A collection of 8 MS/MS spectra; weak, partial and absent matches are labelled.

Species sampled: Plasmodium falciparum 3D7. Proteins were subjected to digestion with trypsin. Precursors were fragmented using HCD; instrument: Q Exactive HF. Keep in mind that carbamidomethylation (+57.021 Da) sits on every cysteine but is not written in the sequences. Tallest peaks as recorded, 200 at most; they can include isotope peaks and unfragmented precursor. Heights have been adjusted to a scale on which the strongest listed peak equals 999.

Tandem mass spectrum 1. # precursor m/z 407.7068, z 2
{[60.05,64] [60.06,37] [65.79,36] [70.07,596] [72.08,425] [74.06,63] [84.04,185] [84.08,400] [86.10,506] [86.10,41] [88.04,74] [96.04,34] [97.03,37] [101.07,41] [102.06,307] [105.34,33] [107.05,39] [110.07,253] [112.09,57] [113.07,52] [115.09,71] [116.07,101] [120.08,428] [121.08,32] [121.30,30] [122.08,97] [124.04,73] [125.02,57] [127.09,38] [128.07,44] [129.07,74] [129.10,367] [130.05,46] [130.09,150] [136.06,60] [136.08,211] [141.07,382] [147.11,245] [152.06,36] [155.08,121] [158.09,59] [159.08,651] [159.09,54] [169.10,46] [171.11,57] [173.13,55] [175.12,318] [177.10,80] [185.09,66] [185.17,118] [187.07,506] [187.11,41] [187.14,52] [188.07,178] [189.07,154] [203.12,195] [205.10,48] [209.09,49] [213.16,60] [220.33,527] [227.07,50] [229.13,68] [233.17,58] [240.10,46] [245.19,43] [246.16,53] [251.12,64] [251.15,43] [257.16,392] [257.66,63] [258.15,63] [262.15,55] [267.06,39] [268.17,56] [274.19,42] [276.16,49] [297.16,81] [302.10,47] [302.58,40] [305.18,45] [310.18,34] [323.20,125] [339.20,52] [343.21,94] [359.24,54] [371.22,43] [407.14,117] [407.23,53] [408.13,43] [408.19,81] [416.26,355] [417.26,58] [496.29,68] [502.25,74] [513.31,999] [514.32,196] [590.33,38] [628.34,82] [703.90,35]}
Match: GEDPGLAR - high
Modified residues: none; Neutral mass: 813.399 Da; Stretches of unproven order: G1-E2
Annotated peaks:
- imm. P, 70.07
- imm. E-H2O, 84.04
- imm. L/I, 86.10
- imm. D, 88.04
- imm. E, 102.06
- imm. R-NH3, 112.09
- y1-NH3, 158.09
- a2, 159.08
- y1, 175.12
- b2, 187.07
- y2-NH3, 229.13
- y2, 246.16
- y5++, 257.16
- y5++ M+1, 257.66
- PGL internal, 268.17
- b3, 302.10
- PGLA internal, 339.20
- y3, 359.24
- y4, 416.26
- y4 M+1, 417.26
- y5-NH3, 496.29
- y5, 513.31
- y5 M+1, 514.32
- y6, 628.34

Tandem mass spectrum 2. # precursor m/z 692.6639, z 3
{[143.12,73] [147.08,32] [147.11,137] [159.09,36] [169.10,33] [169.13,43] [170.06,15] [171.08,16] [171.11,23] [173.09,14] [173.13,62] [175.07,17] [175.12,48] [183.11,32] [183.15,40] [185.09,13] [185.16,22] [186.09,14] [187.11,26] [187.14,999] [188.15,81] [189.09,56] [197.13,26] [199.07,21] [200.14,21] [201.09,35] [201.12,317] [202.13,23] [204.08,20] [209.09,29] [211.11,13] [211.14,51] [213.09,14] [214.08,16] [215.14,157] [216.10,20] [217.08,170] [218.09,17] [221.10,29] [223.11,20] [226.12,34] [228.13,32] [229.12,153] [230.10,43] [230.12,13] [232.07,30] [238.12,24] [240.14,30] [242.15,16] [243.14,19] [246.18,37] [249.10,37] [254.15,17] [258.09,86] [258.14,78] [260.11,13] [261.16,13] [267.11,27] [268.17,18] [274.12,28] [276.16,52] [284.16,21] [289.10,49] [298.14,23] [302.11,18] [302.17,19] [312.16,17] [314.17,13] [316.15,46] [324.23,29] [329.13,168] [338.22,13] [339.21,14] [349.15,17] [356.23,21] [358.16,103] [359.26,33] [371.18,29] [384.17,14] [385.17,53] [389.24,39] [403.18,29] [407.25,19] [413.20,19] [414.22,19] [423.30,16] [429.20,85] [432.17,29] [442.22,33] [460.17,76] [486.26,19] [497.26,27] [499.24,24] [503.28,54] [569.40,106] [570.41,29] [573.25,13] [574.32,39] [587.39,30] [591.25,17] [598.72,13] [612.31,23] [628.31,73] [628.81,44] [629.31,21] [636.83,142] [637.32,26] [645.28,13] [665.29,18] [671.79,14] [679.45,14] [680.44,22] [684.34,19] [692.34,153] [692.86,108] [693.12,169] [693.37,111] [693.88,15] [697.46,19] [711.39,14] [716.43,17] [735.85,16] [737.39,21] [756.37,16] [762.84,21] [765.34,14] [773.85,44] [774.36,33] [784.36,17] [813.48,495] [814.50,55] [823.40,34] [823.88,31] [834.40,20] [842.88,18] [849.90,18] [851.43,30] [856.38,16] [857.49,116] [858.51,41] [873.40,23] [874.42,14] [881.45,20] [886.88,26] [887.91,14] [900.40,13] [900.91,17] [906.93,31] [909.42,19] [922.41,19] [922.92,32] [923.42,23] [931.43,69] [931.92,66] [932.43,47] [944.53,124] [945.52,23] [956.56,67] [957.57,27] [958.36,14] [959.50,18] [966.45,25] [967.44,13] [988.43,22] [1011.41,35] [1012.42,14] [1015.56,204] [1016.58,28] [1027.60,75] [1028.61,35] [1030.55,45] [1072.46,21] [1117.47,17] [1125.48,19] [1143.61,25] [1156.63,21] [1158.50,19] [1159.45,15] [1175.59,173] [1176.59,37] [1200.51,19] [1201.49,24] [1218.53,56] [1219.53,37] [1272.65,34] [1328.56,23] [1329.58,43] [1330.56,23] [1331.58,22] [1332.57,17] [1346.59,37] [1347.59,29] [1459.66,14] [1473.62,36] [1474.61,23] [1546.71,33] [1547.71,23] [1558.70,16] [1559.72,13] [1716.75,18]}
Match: TLSEVSIQTEDNYANLEK, carrying a sodium ion in place of a proton (+21.982 Da) at an undetermined site - fairly high
Neutral mass: 2074.970 Da
Annotated peaks:
- y1, 147.11
- a2, 187.14
- a2 M+1, 188.15
- b2-H2O, 197.13
- b2, 215.14
- y4-H2O++, 243.14
- y2-H2O, 258.14
- y2, 276.16
- b3-H2O, 284.16
- SEV-H2O internal, 298.14
- b3, 302.17
- SEV internal, 316.15
- NYA internal, 349.15
- y3, 389.24
- SEVS internal, 403.18
- b4-H2O, 413.20
- y4-NH3, 486.26
- y4, 503.28
- y5, 574.32
- y11-NH3++, 665.29
- y6, 737.39
- y13-NH3++, 765.34
- y13++, 773.85
- y13++ M+1, 774.36
- y14++, 823.40
- y7-NH3, 834.40
- y7, 851.43
- y15++, 887.91
- y16-H2O++, 922.41
- y16-NH3++, 922.92
- y16-NH3++ M+1, 923.42
- y16++, 931.43
- y16++ M+1, 931.92
- y16++ M+2, 932.43
- b9, 959.50
- y8, 966.45
- y9, 1117.47
- y10-H2O, 1200.51
- y10-NH3, 1201.49
- y10, 1218.53
- y10 M+1, 1219.53
- y11-H2O, 1328.56
- y11-NH3, 1329.58
- y11, 1346.59
- y11 M+1, 1347.59
- y12, 1459.66
- y13, 1546.71
- y13 M+1, 1547.71

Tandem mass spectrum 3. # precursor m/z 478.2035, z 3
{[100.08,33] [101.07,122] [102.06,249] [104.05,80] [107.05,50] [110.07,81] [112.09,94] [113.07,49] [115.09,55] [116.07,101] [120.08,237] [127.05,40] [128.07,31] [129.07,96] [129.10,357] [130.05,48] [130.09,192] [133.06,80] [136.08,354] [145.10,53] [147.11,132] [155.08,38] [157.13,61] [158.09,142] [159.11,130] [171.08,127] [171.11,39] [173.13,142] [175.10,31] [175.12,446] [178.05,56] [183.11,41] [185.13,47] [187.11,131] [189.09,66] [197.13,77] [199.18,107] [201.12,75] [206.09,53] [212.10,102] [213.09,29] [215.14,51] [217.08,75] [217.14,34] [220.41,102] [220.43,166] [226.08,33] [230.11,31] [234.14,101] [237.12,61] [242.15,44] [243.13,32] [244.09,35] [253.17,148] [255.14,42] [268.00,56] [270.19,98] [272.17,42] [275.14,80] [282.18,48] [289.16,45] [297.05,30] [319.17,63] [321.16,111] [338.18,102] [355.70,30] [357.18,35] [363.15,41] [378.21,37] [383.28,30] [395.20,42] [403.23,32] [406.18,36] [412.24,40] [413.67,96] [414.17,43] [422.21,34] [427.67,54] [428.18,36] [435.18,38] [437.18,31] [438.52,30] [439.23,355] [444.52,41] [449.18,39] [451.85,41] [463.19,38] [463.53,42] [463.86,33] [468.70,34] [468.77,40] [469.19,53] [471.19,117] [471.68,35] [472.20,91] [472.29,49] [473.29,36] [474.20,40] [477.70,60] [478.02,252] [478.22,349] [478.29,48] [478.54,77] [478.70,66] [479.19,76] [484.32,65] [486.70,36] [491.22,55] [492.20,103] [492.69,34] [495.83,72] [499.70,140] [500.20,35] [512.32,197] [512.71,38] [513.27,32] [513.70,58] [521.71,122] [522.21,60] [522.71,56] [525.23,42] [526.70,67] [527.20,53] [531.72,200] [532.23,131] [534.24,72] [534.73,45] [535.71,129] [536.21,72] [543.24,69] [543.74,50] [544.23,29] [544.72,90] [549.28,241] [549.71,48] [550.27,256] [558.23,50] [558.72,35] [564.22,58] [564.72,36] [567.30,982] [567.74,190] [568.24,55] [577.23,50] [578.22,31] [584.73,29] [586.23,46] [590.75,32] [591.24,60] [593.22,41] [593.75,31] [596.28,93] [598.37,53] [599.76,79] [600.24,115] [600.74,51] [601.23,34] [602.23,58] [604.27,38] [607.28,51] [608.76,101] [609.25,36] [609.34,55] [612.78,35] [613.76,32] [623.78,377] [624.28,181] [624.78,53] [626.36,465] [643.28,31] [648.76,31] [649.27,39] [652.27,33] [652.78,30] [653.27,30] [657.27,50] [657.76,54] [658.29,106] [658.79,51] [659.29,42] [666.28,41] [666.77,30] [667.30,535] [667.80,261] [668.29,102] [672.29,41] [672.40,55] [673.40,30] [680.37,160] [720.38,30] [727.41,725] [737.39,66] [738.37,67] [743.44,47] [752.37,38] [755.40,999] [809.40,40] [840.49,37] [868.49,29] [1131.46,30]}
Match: none found
Neutral mass: 1431.589 Da

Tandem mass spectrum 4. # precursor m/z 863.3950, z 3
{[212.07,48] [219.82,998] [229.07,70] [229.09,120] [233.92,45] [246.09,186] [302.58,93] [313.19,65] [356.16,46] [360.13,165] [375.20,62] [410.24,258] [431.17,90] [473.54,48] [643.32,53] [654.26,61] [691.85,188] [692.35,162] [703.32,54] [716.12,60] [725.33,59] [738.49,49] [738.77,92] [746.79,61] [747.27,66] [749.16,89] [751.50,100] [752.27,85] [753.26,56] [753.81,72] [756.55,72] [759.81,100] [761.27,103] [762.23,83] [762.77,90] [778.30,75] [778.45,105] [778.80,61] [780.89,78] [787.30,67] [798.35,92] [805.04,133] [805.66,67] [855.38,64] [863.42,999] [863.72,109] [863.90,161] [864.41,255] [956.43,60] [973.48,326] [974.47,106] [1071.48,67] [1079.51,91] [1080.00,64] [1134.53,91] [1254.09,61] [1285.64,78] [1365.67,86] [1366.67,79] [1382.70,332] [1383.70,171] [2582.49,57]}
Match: MNNAGTTNNSSNPPSKPQASTNNNK - fairly high
Modified residues: none; Neutral mass: 2587.163 Da; Stretches of unproven order: M1-N2, G5-N12, P14-K16, P17-A19, S20-N22, N23-K25
Annotated peaks:
- b2-NH3, 229.07
- b2, 246.09
- PSK internal, 313.19
- b3, 360.13
- y3, 375.20
- PPSK internal, 410.24
- b4, 431.17
- y13++, 691.85
- y13++ M+1, 692.35
- b8-NH3, 787.30
- b19++, 956.43
- y9, 973.48
- y9 M+1, 974.47
- y21++, 1079.51
- y21++ M+1, 1080.00
- y12, 1285.64
- y13-NH3, 1365.67
- y13-NH3 M+1, 1366.67
- y13, 1382.70
- y13 M+1, 1383.70

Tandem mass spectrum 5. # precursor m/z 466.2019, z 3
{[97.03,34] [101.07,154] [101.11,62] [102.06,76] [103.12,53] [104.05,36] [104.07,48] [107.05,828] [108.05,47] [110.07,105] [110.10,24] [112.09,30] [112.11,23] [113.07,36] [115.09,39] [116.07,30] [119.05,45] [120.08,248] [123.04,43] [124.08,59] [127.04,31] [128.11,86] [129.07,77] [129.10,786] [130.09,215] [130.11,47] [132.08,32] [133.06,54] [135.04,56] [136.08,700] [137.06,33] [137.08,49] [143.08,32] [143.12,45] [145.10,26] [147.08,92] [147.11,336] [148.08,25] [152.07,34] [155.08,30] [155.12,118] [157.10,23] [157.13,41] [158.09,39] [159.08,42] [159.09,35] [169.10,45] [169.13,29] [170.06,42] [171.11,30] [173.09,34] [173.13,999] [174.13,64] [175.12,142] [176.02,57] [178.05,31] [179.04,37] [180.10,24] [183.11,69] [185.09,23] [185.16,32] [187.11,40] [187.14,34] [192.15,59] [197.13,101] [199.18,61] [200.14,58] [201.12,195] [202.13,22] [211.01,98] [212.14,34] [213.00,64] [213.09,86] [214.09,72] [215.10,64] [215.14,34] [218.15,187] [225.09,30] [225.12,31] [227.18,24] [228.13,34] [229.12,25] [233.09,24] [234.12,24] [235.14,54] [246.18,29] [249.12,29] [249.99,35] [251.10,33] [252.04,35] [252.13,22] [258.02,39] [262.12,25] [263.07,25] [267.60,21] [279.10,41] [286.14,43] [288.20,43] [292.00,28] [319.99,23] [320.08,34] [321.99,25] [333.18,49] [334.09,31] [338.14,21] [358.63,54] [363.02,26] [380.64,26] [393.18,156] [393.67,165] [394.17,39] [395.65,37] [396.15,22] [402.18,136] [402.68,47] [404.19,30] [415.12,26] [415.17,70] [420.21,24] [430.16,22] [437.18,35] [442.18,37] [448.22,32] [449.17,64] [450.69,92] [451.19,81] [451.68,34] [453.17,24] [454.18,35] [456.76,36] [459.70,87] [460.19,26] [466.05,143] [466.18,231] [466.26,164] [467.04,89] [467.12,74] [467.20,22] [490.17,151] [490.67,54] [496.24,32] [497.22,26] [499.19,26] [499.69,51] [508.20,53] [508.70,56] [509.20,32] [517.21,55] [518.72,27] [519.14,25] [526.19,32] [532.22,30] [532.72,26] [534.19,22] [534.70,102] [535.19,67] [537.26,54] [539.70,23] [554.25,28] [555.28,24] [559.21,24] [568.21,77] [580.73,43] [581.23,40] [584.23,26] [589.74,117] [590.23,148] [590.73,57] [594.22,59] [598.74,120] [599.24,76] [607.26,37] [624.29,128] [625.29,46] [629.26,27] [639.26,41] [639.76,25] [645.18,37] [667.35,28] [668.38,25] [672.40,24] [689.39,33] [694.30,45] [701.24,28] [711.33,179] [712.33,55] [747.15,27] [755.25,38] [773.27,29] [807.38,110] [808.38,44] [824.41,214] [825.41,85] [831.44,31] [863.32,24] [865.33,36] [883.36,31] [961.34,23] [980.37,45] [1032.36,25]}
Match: TVYDDGVIYDAK and a calcium ion in place of two protons (+37.947 Da), position not fixed by the fragments - fairly high
Neutral mass: 1395.584 Da
Annotated peaks:
- imm. K, 101.11
- y1-H2O, 129.10
- y1-NH3, 130.09
- y1-H2O M+1, 130.11
- imm. Y, 136.08
- imm. Y M+1, 137.08
- y1, 147.11
- a2, 173.13
- a2 M+1, 174.13
- b2-H2O, 183.11
- y2-H2O, 200.14
- b2, 201.12
- b2 M+1, 202.13
- y2, 218.15
- y3, 333.18
- y8-H2O++, 450.69
- y8-H2O++ M+1, 451.19
- y8++, 459.70
- prec-H2O+++, 460.19
- y4, 496.24
- y9-H2O++, 508.20
- y9-NH3++, 508.70
- y9-NH3++ M+1, 509.20
- y9++, 517.21
- y10-H2O++, 589.74
- y10-NH3++, 590.23
- y10-NH3++ M+1, 590.73
- y10++, 598.74
- y10++ M+1, 599.24
- y11-H2O++, 639.26
- y11-H2O++ M+1, 639.76
- b8-H2O, 883.36

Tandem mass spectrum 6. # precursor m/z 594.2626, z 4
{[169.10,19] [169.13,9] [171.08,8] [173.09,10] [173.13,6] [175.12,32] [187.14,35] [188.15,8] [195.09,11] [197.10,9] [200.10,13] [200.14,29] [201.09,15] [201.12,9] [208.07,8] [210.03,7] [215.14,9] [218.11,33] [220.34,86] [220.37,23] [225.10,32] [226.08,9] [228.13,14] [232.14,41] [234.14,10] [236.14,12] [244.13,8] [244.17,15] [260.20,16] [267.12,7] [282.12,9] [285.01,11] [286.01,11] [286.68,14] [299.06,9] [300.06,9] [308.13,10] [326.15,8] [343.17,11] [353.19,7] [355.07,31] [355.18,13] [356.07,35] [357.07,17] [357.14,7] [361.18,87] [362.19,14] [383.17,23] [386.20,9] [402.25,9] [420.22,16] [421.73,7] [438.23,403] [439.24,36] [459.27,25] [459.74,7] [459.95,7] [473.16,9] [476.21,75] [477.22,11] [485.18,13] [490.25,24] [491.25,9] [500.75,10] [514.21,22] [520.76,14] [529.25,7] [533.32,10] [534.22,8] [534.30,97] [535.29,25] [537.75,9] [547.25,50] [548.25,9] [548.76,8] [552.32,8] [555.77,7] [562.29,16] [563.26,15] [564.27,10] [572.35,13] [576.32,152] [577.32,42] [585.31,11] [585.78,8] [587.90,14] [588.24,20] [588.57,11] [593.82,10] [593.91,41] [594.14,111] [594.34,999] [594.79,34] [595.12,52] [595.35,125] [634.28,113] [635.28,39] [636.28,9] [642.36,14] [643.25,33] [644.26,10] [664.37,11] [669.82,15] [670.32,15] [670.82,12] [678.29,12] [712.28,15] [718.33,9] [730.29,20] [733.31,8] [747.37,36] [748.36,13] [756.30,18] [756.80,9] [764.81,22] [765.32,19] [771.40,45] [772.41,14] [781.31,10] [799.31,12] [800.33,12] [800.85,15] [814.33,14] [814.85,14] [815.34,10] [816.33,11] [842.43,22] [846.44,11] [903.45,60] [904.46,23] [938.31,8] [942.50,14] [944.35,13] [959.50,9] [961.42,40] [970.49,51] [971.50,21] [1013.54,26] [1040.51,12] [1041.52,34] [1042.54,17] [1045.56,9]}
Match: none found
Neutral mass: 2373.021 Da

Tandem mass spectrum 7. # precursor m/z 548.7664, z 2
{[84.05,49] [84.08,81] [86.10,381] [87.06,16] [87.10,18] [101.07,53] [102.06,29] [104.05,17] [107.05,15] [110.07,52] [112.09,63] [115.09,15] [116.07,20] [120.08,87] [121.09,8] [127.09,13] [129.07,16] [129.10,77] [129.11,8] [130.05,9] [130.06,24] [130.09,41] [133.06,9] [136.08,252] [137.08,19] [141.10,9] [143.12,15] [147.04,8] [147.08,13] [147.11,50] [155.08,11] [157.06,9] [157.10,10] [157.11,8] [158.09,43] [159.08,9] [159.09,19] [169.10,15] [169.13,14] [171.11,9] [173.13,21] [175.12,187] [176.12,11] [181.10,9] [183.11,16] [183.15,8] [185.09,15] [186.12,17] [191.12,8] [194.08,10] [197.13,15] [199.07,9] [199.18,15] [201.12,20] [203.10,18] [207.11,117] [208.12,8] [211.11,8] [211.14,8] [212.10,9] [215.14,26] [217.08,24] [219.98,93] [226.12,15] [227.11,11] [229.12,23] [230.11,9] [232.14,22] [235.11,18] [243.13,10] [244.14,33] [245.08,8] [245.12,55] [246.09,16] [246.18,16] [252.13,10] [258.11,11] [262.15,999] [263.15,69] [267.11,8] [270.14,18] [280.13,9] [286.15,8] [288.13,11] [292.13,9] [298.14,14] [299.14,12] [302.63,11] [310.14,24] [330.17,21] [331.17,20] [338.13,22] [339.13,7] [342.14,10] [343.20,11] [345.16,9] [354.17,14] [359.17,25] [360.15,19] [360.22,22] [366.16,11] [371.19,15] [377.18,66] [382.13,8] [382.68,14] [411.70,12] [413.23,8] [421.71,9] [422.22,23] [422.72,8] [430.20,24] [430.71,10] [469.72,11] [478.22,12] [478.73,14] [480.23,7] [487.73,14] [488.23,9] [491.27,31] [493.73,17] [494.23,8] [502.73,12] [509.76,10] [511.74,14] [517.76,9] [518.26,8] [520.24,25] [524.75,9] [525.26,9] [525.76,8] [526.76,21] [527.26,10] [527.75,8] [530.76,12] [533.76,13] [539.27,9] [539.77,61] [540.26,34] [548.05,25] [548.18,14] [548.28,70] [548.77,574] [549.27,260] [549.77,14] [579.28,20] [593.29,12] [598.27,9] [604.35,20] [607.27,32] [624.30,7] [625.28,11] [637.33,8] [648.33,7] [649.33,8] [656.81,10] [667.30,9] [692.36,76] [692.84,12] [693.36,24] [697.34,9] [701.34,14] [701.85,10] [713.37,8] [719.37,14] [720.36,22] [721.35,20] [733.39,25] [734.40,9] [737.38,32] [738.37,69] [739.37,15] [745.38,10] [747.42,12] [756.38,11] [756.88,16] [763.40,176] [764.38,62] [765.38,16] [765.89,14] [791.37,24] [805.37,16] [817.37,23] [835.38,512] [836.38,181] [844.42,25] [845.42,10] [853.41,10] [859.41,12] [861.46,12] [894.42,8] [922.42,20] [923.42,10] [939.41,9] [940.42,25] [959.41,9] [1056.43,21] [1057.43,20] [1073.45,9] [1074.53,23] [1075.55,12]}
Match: [+27.9949]-LNLTYSDSR - medium
Neutral mass: 1095.518 Da
Annotated peaks:
- imm. L/I, 86.10
- imm. N, 87.06
- imm. L/I M+1, 87.10
- imm. R-NH3, 112.09
- imm. R, 129.11
- imm. Y, 136.08
- imm. Y M+1, 137.08
- y1-H2O, 157.11
- y1-NH3, 158.09
- y1, 175.12
- y1 M+1, 176.12
- LT-H2O internal, 197.13
- LT internal, 215.14
- y2-H2O, 244.14
- y2-NH3, 245.12
- y2, 262.15
- y2 M+1, 263.15
- y3-H2O, 359.17
- y3-NH3, 360.15
- y3, 377.18
- y8++, 478.22
- y8++ M+1, 478.73
- prec++, 548.77
- prec++ M+1, 549.27
- prec++ M+2, 549.77
- a6, 692.36
- a6 M+1, 693.36
- b6, 720.36
- b7-H2O, 817.37
- b7, 835.38
- b7 M+1, 836.38
- a8, 894.42
- b8, 922.42
- b8 M+1, 923.42

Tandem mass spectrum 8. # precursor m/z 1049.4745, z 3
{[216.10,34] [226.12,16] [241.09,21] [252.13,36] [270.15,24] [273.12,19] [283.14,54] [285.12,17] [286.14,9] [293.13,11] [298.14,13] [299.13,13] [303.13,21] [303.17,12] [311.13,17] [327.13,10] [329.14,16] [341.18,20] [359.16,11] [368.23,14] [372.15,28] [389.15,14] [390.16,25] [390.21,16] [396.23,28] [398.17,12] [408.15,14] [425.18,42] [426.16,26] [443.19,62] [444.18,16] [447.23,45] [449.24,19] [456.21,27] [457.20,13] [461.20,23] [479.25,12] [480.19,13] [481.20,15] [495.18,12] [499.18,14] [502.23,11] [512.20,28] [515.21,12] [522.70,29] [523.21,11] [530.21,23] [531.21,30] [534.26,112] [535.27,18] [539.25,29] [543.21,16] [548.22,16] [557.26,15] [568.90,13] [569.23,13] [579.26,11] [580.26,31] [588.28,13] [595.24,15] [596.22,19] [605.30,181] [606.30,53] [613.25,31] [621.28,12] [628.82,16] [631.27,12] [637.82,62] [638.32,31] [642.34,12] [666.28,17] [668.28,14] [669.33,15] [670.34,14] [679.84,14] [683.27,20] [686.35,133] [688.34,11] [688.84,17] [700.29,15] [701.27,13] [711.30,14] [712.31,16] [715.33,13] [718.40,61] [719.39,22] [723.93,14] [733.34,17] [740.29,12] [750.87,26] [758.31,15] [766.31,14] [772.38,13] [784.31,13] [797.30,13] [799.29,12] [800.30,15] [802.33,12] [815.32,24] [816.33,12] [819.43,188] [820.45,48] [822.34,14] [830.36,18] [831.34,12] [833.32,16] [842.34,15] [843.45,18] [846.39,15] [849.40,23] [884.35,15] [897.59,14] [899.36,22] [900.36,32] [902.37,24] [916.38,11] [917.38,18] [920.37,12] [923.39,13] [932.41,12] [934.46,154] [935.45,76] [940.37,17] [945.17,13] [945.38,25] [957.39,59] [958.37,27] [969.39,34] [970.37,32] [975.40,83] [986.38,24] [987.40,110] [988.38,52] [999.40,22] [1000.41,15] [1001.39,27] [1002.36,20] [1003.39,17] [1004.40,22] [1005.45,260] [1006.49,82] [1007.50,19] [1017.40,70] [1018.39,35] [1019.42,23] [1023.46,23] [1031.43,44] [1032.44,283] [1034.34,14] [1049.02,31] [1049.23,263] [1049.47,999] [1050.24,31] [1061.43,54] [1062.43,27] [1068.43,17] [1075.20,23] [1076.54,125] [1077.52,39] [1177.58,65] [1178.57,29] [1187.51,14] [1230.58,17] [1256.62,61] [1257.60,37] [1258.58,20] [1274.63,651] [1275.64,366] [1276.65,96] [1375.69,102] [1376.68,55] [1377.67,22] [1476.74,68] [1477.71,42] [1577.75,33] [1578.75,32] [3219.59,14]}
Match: STNSASTSTTNN[+0.9840]GESQTTTPTAADTIASGSQR at M+1 - medium or STNSASTSTTN[+0.9840]NGESQTTTPTAADTIASGSQR at M+1 - very low
Neutral mass: 3145.402 Da (M+1 peak)
Annotated peaks (best match):
- TN internal, 216.10
- PTA-H2O internal, 252.13
- PTA internal, 270.15
- NSA internal, 273.12
- b3-H2O, 285.12
- b3, 303.13
- y2, 303.17
- PTAA internal, 341.18
- TAAD internal, 359.16
- b4-H2O, 372.15
- b4, 390.16
- y3, 390.21
- b5-H2O, 443.19
- b5-NH3, 444.18
- y4, 447.23
- PTAAD internal, 456.21
- b5, 461.20
- b6-H2O, 530.21
- b6-NH3, 531.21
- y5, 534.26
- y5 M+1, 535.27
- b6, 548.22
- PTAADT internal, 557.26
- y6-NH3, 588.28
- y6, 605.30
- y6 M+1, 606.30
- y13-H2O++, 628.82
- b7-H2O, 631.27
- y13++, 637.82
- y13++ M+1, 638.32
- y14-NH3++, 679.84
- y14++, 688.34
- y7, 718.40
- y8, 819.43
- y9, 934.46
- y11, 1076.54
- y12, 1177.58
- y13-H2O, 1256.62
- y13-NH3, 1257.60
- y13, 1274.63
- y13 M+1, 1275.64
- y13 M+2, 1276.65
- y14, 1375.69
- y14 M+1, 1376.68
- y15, 1476.74
- y16, 1577.75
- y16 M+1, 1578.75